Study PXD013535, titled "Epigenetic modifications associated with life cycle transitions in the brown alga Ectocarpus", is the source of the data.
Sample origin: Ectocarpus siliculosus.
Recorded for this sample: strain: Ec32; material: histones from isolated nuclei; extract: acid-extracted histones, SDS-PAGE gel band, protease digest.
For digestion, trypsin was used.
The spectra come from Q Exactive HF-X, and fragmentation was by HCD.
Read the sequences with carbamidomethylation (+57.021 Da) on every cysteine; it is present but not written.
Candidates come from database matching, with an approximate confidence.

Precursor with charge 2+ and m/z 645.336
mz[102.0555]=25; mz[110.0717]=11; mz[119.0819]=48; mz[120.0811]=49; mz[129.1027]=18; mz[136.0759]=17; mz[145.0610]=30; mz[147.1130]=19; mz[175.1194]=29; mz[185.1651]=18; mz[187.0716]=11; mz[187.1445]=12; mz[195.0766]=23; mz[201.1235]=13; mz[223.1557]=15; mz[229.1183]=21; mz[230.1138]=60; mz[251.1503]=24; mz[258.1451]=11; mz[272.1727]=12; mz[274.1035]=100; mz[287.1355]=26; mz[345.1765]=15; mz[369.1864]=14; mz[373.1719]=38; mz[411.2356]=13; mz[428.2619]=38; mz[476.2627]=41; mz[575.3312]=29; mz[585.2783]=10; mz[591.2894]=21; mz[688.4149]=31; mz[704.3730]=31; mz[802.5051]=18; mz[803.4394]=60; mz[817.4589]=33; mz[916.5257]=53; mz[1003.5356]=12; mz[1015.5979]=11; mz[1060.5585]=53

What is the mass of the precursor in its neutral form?
1288.657 Da; that is (m/z − 1.00728) times 2.

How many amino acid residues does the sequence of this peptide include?
11 residues long.

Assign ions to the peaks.
120.08 imm(F); 175.12 y1; 230.11 b2; 272.17 y2; 287.14 b3; 476.26 y4; 591.29 y5; 704.37 y6; 817.46 y7; 1003.54 y8; 1060.56 y9

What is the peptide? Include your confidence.
TQGWLLDGFPR (firm)
Looks chimeric with: SGEVIDLFPGVR, charge 2, m/z 644.85; its peaks: 145.06 b2; 274.10 b3; 373.17 b4; 428.26 y4; 575.33 y5; 688.41 y6; 803.44 y7; 916.53 y8; 1015.60 y9